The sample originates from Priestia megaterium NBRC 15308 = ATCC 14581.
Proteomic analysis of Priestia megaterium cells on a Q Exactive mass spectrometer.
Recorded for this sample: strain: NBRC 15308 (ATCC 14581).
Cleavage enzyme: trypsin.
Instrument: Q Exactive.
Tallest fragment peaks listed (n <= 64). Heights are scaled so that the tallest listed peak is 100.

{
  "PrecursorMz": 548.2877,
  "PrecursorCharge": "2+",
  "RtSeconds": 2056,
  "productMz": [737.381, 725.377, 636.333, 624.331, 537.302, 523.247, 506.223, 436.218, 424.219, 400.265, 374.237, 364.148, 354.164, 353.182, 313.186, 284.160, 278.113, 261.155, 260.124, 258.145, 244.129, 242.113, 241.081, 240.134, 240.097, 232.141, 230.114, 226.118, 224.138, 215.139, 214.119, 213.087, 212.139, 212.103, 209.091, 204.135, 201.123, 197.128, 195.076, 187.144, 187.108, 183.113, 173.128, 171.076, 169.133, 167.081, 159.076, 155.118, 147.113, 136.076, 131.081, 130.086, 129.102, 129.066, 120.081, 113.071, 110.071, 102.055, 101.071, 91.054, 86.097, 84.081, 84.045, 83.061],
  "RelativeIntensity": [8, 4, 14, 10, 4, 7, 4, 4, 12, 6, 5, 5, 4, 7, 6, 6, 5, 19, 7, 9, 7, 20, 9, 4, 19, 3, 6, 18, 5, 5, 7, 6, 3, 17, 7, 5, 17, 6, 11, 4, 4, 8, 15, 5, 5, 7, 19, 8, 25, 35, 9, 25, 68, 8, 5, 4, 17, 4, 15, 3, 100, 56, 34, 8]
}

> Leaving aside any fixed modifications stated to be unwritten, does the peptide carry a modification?
No, none to report.

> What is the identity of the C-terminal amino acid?
Lysine, symbol K.

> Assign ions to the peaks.
y1 = 147.11 | y2 = 261.16 | y3 = 424.22 | y4 = 537.30 | y5 = 624.33 | y6 = 725.38 | y1-H2O = 129.10 | y1-NH3 = 130.09 | y2-NH3 = 244.13 | b2-H2O = 240.10 | b2-NH3 = 241.08 | b3-H2O = 353.18 | b3-NH3 = 354.16 | a1 = 101.07 | a2 = 230.11 | E-H2O immonium = 84.05 | K-NH3 immonium = 84.08 | L/I immonium = 86.10 | E immonium = 102.06 | Y immonium = 136.08

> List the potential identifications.
  QELTSLYNK	99%

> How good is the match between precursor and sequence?
We calculate m/z 548.2877, so the error is +0.1 ppm.